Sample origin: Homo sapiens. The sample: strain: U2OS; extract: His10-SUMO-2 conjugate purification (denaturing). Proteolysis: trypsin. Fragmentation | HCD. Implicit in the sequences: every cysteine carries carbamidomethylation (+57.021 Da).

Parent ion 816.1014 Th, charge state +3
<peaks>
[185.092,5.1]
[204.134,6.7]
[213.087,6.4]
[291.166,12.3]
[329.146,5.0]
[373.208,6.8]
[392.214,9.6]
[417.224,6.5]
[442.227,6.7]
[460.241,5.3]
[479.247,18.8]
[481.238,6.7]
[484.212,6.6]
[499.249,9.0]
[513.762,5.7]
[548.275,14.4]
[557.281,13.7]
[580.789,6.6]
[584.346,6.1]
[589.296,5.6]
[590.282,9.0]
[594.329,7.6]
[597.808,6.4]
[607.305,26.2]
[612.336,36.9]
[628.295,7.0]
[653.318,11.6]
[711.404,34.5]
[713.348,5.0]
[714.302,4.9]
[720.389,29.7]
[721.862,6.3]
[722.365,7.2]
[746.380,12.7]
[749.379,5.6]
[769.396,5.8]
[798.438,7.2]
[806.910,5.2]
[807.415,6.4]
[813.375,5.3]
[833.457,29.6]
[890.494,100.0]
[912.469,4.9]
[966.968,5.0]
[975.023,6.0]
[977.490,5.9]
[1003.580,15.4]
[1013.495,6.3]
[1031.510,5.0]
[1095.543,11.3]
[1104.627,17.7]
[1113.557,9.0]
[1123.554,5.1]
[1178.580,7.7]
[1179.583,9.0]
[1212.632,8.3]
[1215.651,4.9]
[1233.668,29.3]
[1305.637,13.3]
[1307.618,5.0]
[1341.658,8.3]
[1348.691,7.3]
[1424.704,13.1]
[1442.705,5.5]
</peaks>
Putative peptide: PSGSLGIVSNNSVETIGLLQSTSGK with an M+1 precursor
P(correct): 90%
Elemental formula: C103H177N29O39 | Calculated mass: 2444.2758 Da | Backbone bonds with an ion: 18 of 24 | Protein match: Zinc finger protein 281 (ZNF281, Q9Y2X9) | Residues: 499-523 | Neutral mass: 2445.282 Da (M+1 peak) | Order taken from the database: P1-S2, G3-S4, N10-S12, G17-L18, G24-K25
What each peak is:
<peaks>
[185.092,5.1] b2
[204.134,6.7] y2
[213.087,6.4] ?
[291.166,12.3] y3
[329.146,5.0] b4
[373.208,6.8] ?
[392.214,9.6] y4
[417.224,6.5] ?
[442.227,6.7] b5
[460.241,5.3] ?
[479.247,18.8] y5
[481.238,6.7] b6-18
[484.212,6.6] ?
[499.249,9.0] b6
[513.762,5.7] ?
[548.275,14.4] ?
[557.281,13.7] ?
[580.789,6.6] ?
[584.346,6.1] ?
[589.296,5.6] y6-18
[590.282,9.0] y6-17
[594.329,7.6] b7-18
[597.808,6.4] ?
[607.305,26.2] y6
[612.336,36.9] b7
[628.295,7.0] ?
[653.318,11.6] ?
[711.404,34.5] b8
[713.348,5.0] ?
[714.302,4.9] ?
[720.389,29.7] y7
[721.862,6.3] ?
[722.365,7.2] ?
[746.380,12.7] ?
[749.379,5.6] ?
[769.396,5.8] ?
[798.438,7.2] b9
[806.910,5.2] ?
[807.415,6.4] ?
[813.375,5.3] ?
[833.457,29.6] ?
[890.494,100.0] y9
[912.469,4.9] ?
[966.968,5.0] ?
[975.023,6.0] ?
[977.490,5.9] ?
[1003.580,15.4] y10
[1013.495,6.3] ?
[1031.510,5.0] ?
[1095.543,11.3] b12-18
[1104.627,17.7] y11
[1113.557,9.0] b12
[1123.554,5.1] ?
[1178.580,7.7] ?
[1179.583,9.0] ?
[1212.632,8.3] b13
[1215.651,4.9] y12-18
[1233.668,29.3] y12
[1305.637,13.3] ?
[1307.618,5.0] ?
[1341.658,8.3] b14
[1348.691,7.3] ?
[1424.704,13.1] b15-18
[1442.705,5.5] b15
</peaks>